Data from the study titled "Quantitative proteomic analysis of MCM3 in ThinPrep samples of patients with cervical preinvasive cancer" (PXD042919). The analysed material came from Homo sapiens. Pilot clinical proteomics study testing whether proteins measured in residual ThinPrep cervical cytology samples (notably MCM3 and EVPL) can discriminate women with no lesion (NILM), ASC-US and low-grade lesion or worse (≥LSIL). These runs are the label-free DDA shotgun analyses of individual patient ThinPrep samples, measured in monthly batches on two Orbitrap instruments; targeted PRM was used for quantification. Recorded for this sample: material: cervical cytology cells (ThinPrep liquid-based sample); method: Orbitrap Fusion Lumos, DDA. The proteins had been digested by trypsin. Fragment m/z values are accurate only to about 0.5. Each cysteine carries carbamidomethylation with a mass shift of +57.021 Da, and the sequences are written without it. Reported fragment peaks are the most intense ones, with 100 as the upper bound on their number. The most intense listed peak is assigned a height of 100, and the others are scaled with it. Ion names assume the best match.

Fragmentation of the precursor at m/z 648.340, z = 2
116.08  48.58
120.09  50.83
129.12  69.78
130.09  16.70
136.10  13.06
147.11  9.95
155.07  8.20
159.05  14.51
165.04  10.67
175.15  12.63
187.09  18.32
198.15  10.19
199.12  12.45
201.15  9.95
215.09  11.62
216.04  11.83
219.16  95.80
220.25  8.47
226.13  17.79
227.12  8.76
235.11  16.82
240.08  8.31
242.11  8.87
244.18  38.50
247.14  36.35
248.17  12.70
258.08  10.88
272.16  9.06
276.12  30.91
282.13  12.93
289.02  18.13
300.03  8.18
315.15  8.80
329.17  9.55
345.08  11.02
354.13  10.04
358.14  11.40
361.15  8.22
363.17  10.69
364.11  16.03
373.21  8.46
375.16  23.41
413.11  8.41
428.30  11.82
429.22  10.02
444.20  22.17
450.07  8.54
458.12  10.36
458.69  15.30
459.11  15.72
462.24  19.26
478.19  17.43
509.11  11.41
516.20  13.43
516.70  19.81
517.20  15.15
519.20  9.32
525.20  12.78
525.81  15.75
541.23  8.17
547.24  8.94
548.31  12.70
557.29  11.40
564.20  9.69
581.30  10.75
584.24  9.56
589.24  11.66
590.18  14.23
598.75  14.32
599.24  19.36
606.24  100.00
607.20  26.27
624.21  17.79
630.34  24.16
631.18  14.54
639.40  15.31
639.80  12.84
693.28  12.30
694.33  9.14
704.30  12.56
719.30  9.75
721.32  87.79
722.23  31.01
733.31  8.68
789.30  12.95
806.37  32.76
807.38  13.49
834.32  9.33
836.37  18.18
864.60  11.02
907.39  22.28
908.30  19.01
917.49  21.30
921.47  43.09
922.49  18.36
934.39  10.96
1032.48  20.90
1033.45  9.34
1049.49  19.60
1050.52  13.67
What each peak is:
- a2, 219.16
- y6, 721.32
- F immonium, 120.09
- y1, 116.08
- y8, 921.47
- y2, 244.18
- b2, 247.14
- y6 13C, 722.23
- b3, 375.16
- b4-H2O, 444.20
- y9-NH3, 1032.48
- y9, 1049.49
- b4, 462.24
- y8 13C, 922.49
- y2-H2O, 226.13
- y5, 624.21
- prec-H2O^2, 639.40
- y9 13C, 1050.52
- y6-NH3, 704.30
- b3-NH3 or y3, 358.14
- b5-H2O, 557.29
- y9-NH3 13C, 1033.45
Top hit: VFQSLPHENKP (high)
Mods: none; Elemental formula: C59H90N16O17; Theoretical neutral mass: 1294.6670 Da; From protein: Cystatin-B (CSTB, P04080); Position in protein: 69-79; Taxon: Homo sapiens; Precursor neutral mass: 1294.665 Da; Cleavage: one end was not made by the enzyme; Order not fixed by the main ion series: V1-F2, H7-N9